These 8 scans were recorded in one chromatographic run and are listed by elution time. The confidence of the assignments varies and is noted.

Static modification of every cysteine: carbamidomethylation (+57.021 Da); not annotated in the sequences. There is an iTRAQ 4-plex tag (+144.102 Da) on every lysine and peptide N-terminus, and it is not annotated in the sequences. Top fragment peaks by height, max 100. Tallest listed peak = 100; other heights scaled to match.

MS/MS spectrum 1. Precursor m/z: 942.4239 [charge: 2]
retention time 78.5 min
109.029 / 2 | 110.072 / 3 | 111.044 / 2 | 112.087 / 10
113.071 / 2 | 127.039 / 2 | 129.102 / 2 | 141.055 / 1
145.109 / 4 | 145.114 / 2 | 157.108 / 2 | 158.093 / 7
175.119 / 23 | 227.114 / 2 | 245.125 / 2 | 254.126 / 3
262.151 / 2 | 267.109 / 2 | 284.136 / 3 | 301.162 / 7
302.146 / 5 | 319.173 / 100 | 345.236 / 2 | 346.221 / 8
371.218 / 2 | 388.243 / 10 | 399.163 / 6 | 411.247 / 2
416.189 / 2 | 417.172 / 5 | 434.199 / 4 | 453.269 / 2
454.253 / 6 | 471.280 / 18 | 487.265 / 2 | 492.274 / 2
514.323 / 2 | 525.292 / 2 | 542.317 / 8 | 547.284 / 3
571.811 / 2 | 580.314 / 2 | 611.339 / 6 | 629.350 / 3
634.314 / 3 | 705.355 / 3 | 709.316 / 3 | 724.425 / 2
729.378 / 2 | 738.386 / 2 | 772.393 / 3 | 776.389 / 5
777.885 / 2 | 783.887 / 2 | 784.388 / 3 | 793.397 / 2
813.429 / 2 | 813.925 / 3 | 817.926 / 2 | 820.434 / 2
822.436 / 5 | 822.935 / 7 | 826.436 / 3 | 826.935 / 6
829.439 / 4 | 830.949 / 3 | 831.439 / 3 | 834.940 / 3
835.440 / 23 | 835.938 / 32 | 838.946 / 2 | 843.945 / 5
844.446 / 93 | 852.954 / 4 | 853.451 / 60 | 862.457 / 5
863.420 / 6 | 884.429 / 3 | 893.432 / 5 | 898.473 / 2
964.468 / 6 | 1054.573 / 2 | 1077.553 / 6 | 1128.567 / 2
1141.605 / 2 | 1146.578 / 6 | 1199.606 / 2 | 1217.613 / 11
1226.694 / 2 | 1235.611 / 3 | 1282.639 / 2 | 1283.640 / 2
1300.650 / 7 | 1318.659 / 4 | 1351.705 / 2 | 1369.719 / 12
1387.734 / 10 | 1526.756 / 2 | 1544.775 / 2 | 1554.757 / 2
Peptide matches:
* SRT(ph)AS(ph)LTSAASIDGSR - 70%
* S(ph)RTAS(ph)LTSAASIDGSR - 30%
Localization is not certain.
Organism: Mus musculus
Annotated peaks (first sequence): y1 175.119; y2 262.151; y3 319.173; y4 434.199; y5 547.284; y6 634.314; y7 705.355; y8 776.389; y9 863.420; y10 964.468; y11 1077.553; b2 388.243; y1-H2O 157.108; y1-NH3 158.093; y2-NH3 245.125; y3-H2O 301.162; y3-NH3 302.146; y4-H2O 416.189; y4-NH3 417.172; y12-H3PO4 1146.578; y13-H3PO4 1217.613; b2-NH3 371.218; b3-H3PO4 471.280; b4-H3PO4 542.317; b5-H3PO4 709.316; precursor-H3PO4++ 893.432; imm. R-NH3 112.087; cleaved tag 145.109

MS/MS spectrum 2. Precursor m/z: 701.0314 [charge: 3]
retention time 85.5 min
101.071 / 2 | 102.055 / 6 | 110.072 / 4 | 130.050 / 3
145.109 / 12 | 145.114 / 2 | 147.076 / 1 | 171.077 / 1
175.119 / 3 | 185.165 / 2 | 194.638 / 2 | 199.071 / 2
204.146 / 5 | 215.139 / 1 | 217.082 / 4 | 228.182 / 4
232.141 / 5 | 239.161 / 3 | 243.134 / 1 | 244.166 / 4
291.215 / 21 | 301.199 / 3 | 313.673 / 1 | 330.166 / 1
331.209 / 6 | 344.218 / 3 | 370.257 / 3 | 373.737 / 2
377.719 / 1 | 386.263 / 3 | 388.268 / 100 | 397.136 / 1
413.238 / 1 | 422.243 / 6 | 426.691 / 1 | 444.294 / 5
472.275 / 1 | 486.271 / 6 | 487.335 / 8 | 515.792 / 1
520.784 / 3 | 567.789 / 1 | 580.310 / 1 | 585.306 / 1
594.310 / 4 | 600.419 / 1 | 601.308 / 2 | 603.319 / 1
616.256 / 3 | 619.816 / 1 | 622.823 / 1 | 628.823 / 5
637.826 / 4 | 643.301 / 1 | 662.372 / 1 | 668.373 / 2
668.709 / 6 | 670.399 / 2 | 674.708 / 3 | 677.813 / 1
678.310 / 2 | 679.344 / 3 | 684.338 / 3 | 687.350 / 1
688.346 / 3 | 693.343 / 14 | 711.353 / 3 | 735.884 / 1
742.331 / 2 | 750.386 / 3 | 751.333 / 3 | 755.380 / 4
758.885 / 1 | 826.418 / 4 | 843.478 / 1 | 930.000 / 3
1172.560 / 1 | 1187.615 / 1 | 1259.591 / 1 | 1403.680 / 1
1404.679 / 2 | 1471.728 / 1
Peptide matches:
* SVISRSS(ph)QSESEIVPK - 60%
* SVISRS(ph)SQSESEIVPK - 35%
Localization is not certain.
Organism: Mus musculus
Annotated peaks (first sequence): y1 291.215; y2 388.268; y2++ 194.638; y3 487.335; y4 600.419; b1 232.141; b2 331.209; b3 444.294; b5++ 344.218; b10++ 643.301; b12++ 751.333; y2-H2O 370.257; b5-NH3 670.399; b7-H3PO4 843.478; b7-H3PO4++ 422.243; b8-H3PO4++ 486.271; b10-H3PO4 1187.615; b10-H3PO4++ 594.310; b11-H3PO4++ 637.826; b11-H2O++ 677.813; b12-H3PO4 1403.680; b12-H2O++ 742.331; b13-H3PO4++ 758.885; a1 204.146; precursor-H3PO4+++ 668.373; internal-SE-H2O 199.071; internal-EI-CO 215.139; internal-SE 217.082; internal-EI 243.134; internal-SEI 330.166; imm. Q 101.071; imm. E 102.055; cleaved tag 145.109; b11-H2O++ isotope 678.310; b12-H3PO4 isotope 1404.679

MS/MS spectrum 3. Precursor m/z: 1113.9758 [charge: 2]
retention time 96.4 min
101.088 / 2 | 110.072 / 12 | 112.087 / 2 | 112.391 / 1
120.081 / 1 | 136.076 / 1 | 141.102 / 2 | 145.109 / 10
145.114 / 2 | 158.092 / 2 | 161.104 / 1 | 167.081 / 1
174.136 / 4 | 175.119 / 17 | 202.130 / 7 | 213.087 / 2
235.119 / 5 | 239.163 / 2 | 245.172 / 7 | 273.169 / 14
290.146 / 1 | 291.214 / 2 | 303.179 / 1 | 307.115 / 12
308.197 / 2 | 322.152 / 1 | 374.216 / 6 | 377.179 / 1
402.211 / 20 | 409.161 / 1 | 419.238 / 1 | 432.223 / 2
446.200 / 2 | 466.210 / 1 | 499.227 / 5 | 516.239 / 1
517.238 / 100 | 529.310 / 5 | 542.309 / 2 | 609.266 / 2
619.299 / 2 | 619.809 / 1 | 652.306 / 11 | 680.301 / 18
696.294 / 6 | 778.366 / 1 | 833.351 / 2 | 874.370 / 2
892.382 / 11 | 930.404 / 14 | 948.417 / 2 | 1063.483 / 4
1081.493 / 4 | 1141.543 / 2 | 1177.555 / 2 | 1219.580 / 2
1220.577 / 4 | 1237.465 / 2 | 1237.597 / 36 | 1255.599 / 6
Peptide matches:
* GAEDYPDPPLPHSYS(ph)SDR - 85%
* GAEDYPDPPLPHSYSS(ph)DR - 5%
Localization is not certain.
Theoretical neutral mass: 2225.9388 Da | Organism: Mus musculus
Annotated peaks (first sequence): y1 175.119; y2 290.146; y3 377.179; b1 202.130; b2 273.169; b3 402.211; b4 517.238; b5 680.301; b7 892.382; y1-NH3 158.092; y4-H3PO4 446.200; y5-H3PO4 609.266; y6-H3PO4 696.294; y7-H3PO4 833.351; y8-H3PO4 930.404; y11-H3PO4 1237.597; y11-H3PO4++ 619.299; b4-H2O 499.227; b7-H2O 874.370; a1 174.136; a2 245.172; a3 374.216; a5 652.306; internal-PD 213.087; internal-PH 235.119; internal-PPL 308.197; internal-PHS 322.152; internal-PPLPH 542.309; imm. H 110.072; imm. R-NH3 112.087; imm. Y 136.076; cleaved tag 145.109

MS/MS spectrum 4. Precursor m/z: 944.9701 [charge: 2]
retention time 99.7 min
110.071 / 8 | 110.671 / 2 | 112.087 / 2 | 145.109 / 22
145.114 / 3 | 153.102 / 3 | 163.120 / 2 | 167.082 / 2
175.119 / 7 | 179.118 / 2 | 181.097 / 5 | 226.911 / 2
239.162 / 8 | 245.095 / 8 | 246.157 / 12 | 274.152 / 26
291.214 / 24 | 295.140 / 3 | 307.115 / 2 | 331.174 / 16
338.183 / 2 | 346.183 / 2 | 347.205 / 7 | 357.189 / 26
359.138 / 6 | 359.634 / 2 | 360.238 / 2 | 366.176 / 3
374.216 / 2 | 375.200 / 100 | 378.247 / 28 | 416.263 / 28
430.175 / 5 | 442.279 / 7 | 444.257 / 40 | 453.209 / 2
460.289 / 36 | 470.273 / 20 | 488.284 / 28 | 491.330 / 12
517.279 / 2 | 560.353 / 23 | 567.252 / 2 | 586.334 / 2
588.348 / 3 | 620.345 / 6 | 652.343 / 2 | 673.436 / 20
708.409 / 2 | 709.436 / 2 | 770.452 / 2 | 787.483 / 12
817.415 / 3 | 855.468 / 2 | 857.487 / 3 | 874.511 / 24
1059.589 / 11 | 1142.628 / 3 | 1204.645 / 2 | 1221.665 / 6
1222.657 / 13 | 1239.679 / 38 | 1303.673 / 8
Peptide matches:
* ETIPM(ox)NASNLS(ph)LSK - 99%
Theoretical neutral mass: 1887.9257 Da | Organism: Mus musculus
Annotated peaks: y1 291.214; y2 378.247; y3 491.330; b1 274.152; b2 375.200; b3 488.284; y2-H2O 360.238; y4-H3PO4 560.353; y5-H3PO4 673.436; y6-H3PO4 787.483; y7-H3PO4 874.511; y9-H3PO4 1059.589; y11-H3PO4 1303.673; y11-H3PO4++ 652.343; b2-H2O 357.189; b3-H2O 470.273; a1 246.157; a2 347.205; a3 460.289; internal-PM(ox) 245.095; internal-PM(ox)N 359.138; internal-PM(ox)NA 430.175; cleaved tag 145.109

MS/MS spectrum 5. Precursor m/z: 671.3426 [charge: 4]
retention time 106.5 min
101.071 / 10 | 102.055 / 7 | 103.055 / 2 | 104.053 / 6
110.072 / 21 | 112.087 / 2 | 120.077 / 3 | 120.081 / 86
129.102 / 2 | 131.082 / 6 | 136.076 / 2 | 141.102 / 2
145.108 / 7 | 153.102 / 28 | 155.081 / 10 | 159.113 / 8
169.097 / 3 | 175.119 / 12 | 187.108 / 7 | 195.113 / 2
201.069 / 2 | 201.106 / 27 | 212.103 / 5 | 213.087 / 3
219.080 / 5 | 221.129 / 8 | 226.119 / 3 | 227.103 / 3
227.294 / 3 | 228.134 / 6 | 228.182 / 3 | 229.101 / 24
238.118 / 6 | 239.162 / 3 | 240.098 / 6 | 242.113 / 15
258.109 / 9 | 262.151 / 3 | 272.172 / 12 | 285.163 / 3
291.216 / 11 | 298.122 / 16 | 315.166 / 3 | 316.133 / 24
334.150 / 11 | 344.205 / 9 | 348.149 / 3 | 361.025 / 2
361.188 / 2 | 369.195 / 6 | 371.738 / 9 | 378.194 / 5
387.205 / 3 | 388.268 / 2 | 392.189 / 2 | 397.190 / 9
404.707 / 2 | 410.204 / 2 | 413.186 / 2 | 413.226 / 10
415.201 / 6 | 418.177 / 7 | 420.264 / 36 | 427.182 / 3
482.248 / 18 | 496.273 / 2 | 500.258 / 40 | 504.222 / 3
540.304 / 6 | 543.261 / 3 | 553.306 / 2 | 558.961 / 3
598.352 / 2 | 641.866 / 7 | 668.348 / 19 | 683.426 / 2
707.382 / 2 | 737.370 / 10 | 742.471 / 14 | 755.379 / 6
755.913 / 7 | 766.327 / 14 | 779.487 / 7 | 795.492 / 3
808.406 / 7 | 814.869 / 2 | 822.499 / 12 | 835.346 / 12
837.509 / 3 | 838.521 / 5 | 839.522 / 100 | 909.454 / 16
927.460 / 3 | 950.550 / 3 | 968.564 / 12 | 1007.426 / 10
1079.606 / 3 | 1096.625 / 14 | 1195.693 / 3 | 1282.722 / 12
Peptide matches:
* AQSS(ph)PASATFPMSVQEPPTKPR - 45%
* AQS(ph)SPASATFPMSVQEPPTKPR - 45%
Localization is not certain.
Organism: Mus musculus
Annotated peaks (first sequence): y1 175.119; y2 272.172; y5 742.471; y5++ 371.738; y6 839.522; y6++ 420.264; y7 968.564; y8 1096.625; y9 1195.693; y9++ 598.352; y10 1282.722; y10++ 641.866; y11++ 707.382; y12++ 755.913; y13+++ 553.306; b2 344.205; b6 766.327; y6-NH3 822.499; y7-H2O 950.550; y8-NH3 1079.606; y8-NH3++ 540.304; b3-H2O 413.226; b4-H3PO4 500.258; b6-H3PO4 668.348; b7-H3PO4 755.379; b7-H2O 835.346; b9-H3PO4 927.460; b9-H2O 1007.426; internal-PA-CO 141.102; internal-SV-CO 159.113; internal-PA 169.097; internal-SV 187.108; internal-PP 195.113; internal-MS-H2O 201.069; internal-PM-CO 201.106; internal-MS 219.080; internal-EP 227.103; internal-VQ 228.134; internal-PM 229.101; internal-QE-H2O 240.098; internal-QE 258.109; internal-PMS-H2O 298.122; internal-SVQ 315.166; internal-PMS 316.133; internal-PMSV 415.201; internal-PMSVQ 543.261; imm. Q 101.071; imm. E 102.055; imm. M 104.053; imm. R-NH3 112.087; imm. F 120.081; cleaved tag 145.108

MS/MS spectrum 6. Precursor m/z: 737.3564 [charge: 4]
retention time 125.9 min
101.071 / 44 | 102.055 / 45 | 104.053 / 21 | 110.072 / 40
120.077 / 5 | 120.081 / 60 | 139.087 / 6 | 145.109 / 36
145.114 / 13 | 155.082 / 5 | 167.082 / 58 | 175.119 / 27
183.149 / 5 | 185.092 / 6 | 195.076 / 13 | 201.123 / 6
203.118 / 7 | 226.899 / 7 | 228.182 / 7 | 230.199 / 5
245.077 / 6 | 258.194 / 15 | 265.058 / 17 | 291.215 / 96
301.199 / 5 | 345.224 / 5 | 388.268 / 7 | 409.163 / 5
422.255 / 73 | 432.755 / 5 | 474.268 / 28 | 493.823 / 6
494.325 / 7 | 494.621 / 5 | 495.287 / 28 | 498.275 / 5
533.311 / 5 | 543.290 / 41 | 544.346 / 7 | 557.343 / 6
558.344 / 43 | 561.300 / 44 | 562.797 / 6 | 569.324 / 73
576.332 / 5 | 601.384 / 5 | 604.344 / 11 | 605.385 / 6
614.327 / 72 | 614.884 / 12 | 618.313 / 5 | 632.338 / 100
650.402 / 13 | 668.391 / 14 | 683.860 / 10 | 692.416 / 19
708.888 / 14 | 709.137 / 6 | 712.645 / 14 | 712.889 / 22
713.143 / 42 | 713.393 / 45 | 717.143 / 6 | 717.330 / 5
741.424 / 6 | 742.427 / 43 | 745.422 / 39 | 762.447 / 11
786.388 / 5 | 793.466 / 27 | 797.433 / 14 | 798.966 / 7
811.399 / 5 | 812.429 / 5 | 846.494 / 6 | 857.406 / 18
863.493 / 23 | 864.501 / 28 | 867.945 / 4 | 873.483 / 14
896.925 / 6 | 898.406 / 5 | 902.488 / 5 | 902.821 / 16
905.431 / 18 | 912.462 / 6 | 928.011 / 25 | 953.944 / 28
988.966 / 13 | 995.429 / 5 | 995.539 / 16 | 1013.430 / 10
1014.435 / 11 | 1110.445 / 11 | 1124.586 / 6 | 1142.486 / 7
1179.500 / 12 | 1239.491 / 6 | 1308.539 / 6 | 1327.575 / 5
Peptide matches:
* ISESALQPS(ph)PPPRGDYDDEVFMK - 90%
Theoretical neutral mass: 2945.3762 Da | Organism: Mus musculus
Annotated peaks: y1 291.215; y2 422.255; y3 569.324; y4 668.391; y5 797.433; y6 912.462; y14++ 905.431; b1 258.194; b2 345.224; b3 474.268; b4 561.300; b5 632.338; b6 745.422; b7 873.483; y2-NH3++ 203.118; y14-NH3++ 896.925; b4-H2O 543.290; b5-H2O 614.327; a1 230.199; a5 604.344; internal-DE 245.077; internal-PS(ph) 265.058; imm. Q 101.071; imm. E 102.055; imm. M 104.053; imm. F 120.081; cleaved tag 145.109

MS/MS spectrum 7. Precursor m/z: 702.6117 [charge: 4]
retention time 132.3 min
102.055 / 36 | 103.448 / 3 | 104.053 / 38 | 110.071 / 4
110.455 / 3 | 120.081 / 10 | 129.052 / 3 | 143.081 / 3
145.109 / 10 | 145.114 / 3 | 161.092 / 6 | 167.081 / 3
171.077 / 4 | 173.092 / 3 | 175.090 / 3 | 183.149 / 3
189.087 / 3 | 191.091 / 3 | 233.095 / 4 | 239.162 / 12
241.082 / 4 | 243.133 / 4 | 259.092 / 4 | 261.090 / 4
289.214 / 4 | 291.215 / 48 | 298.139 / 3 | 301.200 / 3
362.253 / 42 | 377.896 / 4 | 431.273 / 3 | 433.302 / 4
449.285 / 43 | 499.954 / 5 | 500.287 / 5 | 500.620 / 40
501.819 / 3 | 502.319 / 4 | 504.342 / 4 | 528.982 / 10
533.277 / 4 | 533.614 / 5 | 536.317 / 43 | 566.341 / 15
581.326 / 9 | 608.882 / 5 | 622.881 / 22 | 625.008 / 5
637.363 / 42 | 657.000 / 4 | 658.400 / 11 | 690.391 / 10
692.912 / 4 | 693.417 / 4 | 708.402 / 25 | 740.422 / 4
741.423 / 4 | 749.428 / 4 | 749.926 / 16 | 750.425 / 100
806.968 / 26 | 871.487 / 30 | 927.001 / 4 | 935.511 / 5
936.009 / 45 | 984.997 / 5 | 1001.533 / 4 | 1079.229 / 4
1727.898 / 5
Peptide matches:
* KAP(ox)KEELAS(ph)DLEEMATSSAK - 99%
Theoretical neutral mass: 2806.4159 Da | Organism: Mus musculus
Annotated peaks: y1 291.215; y2 362.253; y3 449.285; y4 536.317; y5 637.363; y6 708.402; b3++ 301.200; b5++ 501.819; b6++ 566.341; b6+++ 377.896; b7++ 622.881; b8++ 658.400; b10+++ 533.277; b13++ 984.997; b13+++ 657.000; y3-H2O 431.273; y6-H2O 690.391; b9-H3PO4++ 692.912; b10-H3PO4++ 750.425; b11-H3PO4++ 806.968; b12-H3PO4++ 871.487; b13-H3PO4++ 936.009; b14-H3PO4++ 1001.533; internal-TS-CO 161.092; internal-TS-H2O 171.077; internal-AT 173.092; internal-TS 189.087; internal-EM-CO 233.095; internal-EE-H2O 241.082; internal-EL 243.133; internal-EE 259.092; internal-EM 261.090; imm. E 102.055; imm. M 104.053; cleaved tag 145.109; b10+++ isotope 533.614; b9-H3PO4++ isotope 693.417

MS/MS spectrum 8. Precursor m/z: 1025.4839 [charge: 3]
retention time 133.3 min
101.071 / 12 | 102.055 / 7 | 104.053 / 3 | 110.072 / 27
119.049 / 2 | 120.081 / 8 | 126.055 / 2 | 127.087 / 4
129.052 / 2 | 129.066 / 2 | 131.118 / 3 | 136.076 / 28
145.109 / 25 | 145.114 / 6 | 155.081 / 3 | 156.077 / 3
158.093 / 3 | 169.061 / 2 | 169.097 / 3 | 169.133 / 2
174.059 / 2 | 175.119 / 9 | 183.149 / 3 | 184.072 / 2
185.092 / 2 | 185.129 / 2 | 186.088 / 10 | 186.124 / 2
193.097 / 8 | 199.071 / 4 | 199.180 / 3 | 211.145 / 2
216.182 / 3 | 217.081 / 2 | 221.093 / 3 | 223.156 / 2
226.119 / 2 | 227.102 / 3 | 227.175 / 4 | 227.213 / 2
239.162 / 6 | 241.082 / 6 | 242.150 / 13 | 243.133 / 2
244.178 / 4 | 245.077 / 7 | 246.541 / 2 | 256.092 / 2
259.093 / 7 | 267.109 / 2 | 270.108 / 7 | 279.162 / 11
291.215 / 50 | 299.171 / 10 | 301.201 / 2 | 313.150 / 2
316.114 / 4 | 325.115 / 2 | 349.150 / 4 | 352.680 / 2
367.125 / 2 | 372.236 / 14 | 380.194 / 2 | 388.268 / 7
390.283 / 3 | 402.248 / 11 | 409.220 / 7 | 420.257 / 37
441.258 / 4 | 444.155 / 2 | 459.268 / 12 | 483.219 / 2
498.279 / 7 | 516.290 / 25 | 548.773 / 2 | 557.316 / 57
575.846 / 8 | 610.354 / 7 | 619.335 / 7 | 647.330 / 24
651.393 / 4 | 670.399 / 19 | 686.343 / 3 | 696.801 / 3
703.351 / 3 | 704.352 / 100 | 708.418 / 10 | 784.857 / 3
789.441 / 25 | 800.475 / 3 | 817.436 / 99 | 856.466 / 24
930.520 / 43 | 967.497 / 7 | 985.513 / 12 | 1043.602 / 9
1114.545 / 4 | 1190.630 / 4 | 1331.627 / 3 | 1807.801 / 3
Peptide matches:
* VQSGMGLILQGYES(ph)GSEEEGEIHEK - 40%
* VQSGMGLILQGYESGS(ph)EEEGEIHEK - 30%
* VQSGMGLILQGY(ph)ESGSEEEGEIHEK - 25%
Localization is not certain.
Annotated peaks (first sequence): y1 291.215; y2 420.257; y3 557.316; y3++ 279.162; y4 670.399; y6 856.466; y7 985.513; y8 1114.545; b1 244.178; b2 372.236; b3 459.268; b4 516.290; b5 647.330; b6 704.352; b7 817.436; b8 930.520; b9 1043.602; y2-H2O 402.248; y7-H2O 967.497; y8-H2O++ 548.773; b3-H2O 441.258; b4-H2O 498.279; b6-H2O 686.343; a1 216.182; a5 619.335; a7 789.441; internal-QG-CO 158.093; internal-QG 186.088; internal-GY-CO 193.097; internal-SE-H2O 199.071; internal-LI-CO 199.180; internal-SE 217.081; internal-GY 221.093; internal-LI 227.175; internal-EE-H2O 241.082; internal-LQ 242.150; internal-EI 243.133; internal-EE 259.093; internal-HE 267.109; internal-LQG 299.171; internal-EEG 316.114; internal-QGY 349.150; internal-EIH 380.194; imm. Q 101.071; imm. E 102.055; imm. M 104.053; imm. H 110.072; imm. Y 136.076; cleaved tag 145.109

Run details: Sample species: Mus musculus. Recorded for this sample: material: primary astrocytes; extract: singly phosphorylated peptides; fraction: 2. For digestion, trypsin was used. Tandem mass spectra were obtained on Q Exactive.